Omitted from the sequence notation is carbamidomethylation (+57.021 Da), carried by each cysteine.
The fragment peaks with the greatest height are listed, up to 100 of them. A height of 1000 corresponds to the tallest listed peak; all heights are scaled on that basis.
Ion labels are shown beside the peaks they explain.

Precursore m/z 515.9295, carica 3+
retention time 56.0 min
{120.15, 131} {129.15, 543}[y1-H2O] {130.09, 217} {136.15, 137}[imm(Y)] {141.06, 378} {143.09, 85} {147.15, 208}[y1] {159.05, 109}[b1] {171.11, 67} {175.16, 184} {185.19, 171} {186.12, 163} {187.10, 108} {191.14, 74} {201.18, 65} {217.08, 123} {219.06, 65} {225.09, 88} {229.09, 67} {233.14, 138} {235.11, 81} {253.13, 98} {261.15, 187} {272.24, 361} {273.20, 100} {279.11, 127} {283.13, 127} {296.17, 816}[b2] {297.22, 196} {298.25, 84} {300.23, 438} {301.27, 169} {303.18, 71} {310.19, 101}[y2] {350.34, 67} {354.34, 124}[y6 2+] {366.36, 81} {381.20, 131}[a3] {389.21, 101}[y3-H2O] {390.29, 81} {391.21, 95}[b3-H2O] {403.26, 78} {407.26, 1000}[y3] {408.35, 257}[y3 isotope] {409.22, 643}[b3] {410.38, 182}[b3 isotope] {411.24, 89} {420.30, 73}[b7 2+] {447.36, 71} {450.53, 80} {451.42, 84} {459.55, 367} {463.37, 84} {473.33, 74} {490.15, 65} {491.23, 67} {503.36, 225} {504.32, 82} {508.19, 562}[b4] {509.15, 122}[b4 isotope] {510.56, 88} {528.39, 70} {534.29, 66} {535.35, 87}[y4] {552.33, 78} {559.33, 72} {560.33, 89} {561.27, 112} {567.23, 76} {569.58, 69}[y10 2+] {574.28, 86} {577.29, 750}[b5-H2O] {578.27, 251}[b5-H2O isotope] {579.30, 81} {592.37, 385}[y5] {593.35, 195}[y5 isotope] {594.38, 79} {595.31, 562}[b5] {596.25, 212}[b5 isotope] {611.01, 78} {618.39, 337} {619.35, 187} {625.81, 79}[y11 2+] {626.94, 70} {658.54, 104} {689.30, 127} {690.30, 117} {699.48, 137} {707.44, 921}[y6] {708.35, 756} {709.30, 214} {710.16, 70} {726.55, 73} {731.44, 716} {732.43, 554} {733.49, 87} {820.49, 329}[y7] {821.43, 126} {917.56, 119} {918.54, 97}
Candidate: (+43.01)-DHIVSMIDGKPYK
Reliability: fairly high
Calculated mass: 1544.7657 Da
Error: +0.6 ppm
Matched intensity: 46%
Bonds covered: 12 of 12
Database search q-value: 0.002

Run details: Species in the dataset: Rhizobium sp. Leaf68 and Sphingomonas sp. Leaf257. Proteins were cut into peptides with trypsin. MS2 spectra: HCD, acquired on Orbitrap Fusion. Expect fragment mass errors of up to 0.5 m/z.